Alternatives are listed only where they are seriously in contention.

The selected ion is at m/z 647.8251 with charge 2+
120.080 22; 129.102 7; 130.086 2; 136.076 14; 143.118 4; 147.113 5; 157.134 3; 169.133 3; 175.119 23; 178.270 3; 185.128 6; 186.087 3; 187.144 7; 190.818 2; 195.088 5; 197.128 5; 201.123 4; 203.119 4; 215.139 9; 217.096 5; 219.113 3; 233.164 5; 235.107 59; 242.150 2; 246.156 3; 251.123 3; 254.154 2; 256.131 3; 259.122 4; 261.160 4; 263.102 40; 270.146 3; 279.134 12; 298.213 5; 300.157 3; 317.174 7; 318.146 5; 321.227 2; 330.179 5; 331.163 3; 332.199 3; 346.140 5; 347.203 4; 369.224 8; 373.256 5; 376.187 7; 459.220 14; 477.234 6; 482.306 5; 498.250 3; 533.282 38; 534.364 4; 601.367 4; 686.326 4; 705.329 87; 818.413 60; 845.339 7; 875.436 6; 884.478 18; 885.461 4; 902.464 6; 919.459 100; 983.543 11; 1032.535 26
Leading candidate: N[Deamidated]FLTIGDWTAR [high]
Modifications: deamidation on N1
Chemical formula: C59H87N15O18
Intensity explained: 67%
Cleavages seen: 8 of 10
Neutral mass: 1293.636 Da
Stretches of unproven order: N1-F2, G6-D7
Assigned peaks:
- 120.080: Imm-F
- 175.119: y1
- 187.144: internal LT-CO
- 197.128: internal LT-H2O
- 215.139: internal LT
- 233.164: internal FL-CO
- 235.107: a2
- 246.156: y2
- 261.160: internal FL
- 263.102: b2
- 330.179: y3-NH3
- 347.203: y3
- 376.187: b3
- 459.220: b4-H2O
- 477.234: b4
- 533.282: y4
- 705.329: y6
- 818.413: y7
- 919.459: y8

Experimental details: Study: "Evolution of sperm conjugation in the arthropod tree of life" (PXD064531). Recorded for this sample: organism: Cuerna striata; material: spermatostyles (pooled from several males); extract: SDS-PAGE gel slice, in-gel tryptic digest; fraction: gel slice 2. Protease used: trypsin. The instrument used was Orbitrap Fusion Lumos.